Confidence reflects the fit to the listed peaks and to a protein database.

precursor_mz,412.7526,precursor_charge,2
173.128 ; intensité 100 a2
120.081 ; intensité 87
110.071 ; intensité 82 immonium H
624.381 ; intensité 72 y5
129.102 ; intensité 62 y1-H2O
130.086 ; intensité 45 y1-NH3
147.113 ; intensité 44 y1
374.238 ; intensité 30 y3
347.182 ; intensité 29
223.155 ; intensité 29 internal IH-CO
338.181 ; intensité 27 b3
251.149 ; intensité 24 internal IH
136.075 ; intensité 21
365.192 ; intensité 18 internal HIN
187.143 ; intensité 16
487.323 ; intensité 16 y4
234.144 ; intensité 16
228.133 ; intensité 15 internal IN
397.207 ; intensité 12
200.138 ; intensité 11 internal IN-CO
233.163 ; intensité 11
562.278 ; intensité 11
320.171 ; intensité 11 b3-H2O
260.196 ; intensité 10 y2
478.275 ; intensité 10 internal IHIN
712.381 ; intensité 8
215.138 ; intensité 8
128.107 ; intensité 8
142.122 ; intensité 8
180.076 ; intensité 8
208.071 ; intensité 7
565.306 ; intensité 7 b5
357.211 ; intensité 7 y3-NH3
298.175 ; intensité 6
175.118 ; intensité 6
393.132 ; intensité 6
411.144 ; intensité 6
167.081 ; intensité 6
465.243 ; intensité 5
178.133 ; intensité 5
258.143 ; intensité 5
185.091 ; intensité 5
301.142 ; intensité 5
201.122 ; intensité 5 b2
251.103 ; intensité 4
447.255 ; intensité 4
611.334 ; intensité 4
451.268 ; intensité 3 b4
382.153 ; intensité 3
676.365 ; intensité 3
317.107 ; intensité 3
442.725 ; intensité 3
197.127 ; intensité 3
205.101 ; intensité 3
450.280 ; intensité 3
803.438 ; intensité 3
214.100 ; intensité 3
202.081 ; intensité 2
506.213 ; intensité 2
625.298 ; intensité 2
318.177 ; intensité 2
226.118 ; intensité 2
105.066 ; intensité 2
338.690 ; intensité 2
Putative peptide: SIHINLK
Estimated confidence: 0.99
Modified residues: none | Theoretical neutral mass: 823.4916 Da | Share of listed intensity explained: 64% | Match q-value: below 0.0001 | From protein: ATP-dependent 6-phosphofructokinase (pfkA, A0AA87TGX3) | Neutral mass: 823.491 Da | Stretches of unproven order: S1-I2

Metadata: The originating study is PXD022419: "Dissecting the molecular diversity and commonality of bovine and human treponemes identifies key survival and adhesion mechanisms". Conditions of this sample: material: cell pellet. Digest: trypsin. Instrument of acquisition: Q Exactive.